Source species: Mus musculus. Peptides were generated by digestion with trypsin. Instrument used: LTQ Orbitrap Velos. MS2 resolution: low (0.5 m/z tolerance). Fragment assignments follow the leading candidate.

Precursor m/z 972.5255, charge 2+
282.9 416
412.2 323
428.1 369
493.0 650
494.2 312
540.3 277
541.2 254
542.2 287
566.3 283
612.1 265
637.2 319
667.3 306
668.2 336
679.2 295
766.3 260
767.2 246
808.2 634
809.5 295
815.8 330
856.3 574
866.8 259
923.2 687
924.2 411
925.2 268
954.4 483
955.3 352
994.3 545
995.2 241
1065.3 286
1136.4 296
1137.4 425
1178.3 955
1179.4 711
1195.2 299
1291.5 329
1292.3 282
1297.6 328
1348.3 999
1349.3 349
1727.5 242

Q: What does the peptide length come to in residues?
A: 20 residues.

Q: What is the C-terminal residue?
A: K, lysine.

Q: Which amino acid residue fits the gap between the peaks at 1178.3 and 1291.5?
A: It works out to 113.2, which fits leucine or isoleucine (L/I) (residue mass 113.1).

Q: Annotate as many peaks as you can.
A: 493.0 = y5, 679.2 = y7, 808.2 = y8, 923.2 = y9, 994.3 = y10, 1065.3 = y11, 1178.3 = y12, 1291.5 = y13, 1348.3 = y14, 815.8 = y17 2+, 866.8 = y18 2+, 766.3 = b8, 1136.4 = b12, 924.2 = y9 13C, 995.2 = y10 13C, 1179.4 = y12 13C, 1292.3 = y13 13C, 1349.3 = y14 13C

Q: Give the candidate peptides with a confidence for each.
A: IVTPGKGILAADESVGSMAK - near certain, 99%

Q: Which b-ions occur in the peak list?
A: b8 and b12.

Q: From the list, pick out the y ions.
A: y5, y7, y8, y9, y10, y11, y12, y13, y14, y17 and y18.